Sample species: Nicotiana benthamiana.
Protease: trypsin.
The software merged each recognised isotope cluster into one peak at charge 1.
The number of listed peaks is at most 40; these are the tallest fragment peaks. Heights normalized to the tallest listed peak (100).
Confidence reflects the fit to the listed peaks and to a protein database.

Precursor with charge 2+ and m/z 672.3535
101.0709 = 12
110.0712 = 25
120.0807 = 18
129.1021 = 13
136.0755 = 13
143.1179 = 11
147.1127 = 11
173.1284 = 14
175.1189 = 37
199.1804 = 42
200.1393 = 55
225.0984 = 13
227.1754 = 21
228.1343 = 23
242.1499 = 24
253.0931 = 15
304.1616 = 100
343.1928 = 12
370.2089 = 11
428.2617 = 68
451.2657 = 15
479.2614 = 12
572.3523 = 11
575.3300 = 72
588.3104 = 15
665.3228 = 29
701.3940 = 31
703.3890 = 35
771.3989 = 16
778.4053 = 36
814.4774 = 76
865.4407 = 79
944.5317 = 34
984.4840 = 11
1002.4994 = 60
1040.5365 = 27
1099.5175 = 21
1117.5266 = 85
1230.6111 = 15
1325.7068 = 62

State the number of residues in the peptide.
Length: 11 residues.

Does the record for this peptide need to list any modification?
No.

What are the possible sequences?
LIDHSIVFDER
Posterior probability: 0.99
Close rivals: none found

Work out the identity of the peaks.
y1 at 175.1189 | y2 at 304.1616 | y5 at 665.3228 | y6 at 778.4053 | y7 at 865.4407 | y8 at 1002.4994 | y9 at 1117.5266 | y10 at 1230.6111 | b2 at 227.1754 | b4 at 479.2614 | b9 at 1040.5365 | y8-H2O at 984.4840 | y9-H2O at 1099.5175 | a2 at 199.1804 | a4 at 451.2657 | internal-HS at 225.0984 | internal-DH at 253.0931 | imm(H) at 110.0712 | imm(F) at 120.0807

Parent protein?
THO complex subunit 5B (LOC104240433, A0A1U7Y466, Nicotiana sylvestris), residues 390 to 400 (other genes whose proteins hold it: 2).

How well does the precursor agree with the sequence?
From the calculated m/z, 672.3513, an error of +3.2 ppm follows.

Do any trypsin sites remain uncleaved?
None present.

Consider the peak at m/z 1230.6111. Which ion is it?
m/z 1230.6111 is labelled y10, which refers to the last 10 residues (IDHSIVFDER), charge 1+.